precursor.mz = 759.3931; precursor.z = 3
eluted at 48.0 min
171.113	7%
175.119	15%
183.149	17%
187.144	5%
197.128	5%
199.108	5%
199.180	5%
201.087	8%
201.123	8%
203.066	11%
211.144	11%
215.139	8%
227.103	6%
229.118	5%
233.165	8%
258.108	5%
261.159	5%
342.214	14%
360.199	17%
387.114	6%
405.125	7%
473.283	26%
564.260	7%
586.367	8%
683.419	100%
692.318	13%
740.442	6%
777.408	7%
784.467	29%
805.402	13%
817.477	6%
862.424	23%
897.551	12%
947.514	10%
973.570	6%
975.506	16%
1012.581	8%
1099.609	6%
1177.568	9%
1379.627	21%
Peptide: FRMEQLGLSDSDLTPILGQR
Probability: 99%
Lower-ranked matches: none
Calculated mass: 2275.1631 Da
Intensity explained: 89%
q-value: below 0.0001
Protein match: DNA-binding protein (VSAL_I1284, B6EK19)
Location: 66-85
Taxon: Aliivibrio salmonicida
Observed mass: 2275.157 Da
Matched peaks: 171.113 internal LG | 175.119 y1 | 183.149 internal PI-CO | 187.144 internal LT-CO | 197.128 internal LT-H2O | 199.108 internal TP | 201.123 internal LS | 203.066 internal SD | 211.144 internal PI | 215.139 internal LT | 229.118 internal DL | 258.108 internal EQ | 342.214 y6²⁺ | 360.199 y3 | 405.125 internal SDSD | 473.283 y4 | 564.260 b4 | 586.367 y5 | 683.419 y6 | 692.318 b5 | 777.408 a6 | 784.467 y7 | 805.402 b6 | 862.424 b7 | 897.551 y8 | 947.514 a8 | 975.506 b8 | 1012.581 y9 | 1099.609 y10 | 1177.568 b10 | 1379.627 b12

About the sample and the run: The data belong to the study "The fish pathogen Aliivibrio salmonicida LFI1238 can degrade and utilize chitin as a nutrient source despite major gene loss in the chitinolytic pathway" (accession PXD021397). Sampled organism(s): Aliivibrio salmonicida LFI1238. Experimental condition: strain: LFI1238; medium: minimal medium with 1% beta-chitin as sole carbon source; time: mid-exponential phase. The protease used was trypsin. Note that the data were acquired on Q Exactive with HCD fragmentation.